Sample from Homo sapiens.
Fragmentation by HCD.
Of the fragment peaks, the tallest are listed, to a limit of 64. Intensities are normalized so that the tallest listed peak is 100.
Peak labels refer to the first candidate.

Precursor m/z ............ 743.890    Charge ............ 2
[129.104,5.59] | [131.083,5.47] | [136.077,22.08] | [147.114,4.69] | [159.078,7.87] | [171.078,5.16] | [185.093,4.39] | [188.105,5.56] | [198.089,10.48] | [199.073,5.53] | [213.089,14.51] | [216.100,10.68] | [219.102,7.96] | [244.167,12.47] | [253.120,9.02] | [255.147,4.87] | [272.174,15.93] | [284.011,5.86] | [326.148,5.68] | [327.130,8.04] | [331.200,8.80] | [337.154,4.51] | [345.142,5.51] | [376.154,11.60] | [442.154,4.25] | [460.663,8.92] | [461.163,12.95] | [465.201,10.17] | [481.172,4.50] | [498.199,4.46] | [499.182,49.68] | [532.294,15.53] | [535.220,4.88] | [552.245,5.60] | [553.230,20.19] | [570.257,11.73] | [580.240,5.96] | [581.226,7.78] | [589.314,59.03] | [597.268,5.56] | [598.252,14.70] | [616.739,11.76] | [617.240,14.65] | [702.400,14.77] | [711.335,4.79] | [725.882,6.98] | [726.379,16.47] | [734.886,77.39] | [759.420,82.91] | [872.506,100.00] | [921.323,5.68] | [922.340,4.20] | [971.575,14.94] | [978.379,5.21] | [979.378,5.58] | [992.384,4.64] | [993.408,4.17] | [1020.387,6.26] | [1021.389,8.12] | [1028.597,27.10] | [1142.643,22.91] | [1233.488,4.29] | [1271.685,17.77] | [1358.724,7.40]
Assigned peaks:
272.174 → y2+
532.294 → y4+
589.314 → y5+
702.400 → y6+
759.420 → y7+
872.506 → y8+
971.575 → y9+
1028.597 → y10+
1142.643 → y11+
1271.685 → y12+
1358.724 → y13+
216.100 → b2+
345.142 → b3+
255.147 → y2-NH3+
198.089 → b2-H2O+
199.073 → b2-NH3+
327.130 → b3-H2O+
498.199 → b5-H2O+
499.182 → b5-NH3+
597.268 → b6-H2O+
598.252 → b6-NH3+
711.335 → b7-NH3+
188.105 → a2+
734.886 → precursor-H2O++
136.077 → imm(Y)
Likeliest peptide: QSENGVLGLGPYPR (high, 99%)
Mods: none; Formula: C65H103N19O21; Bonds covered: 11 of 13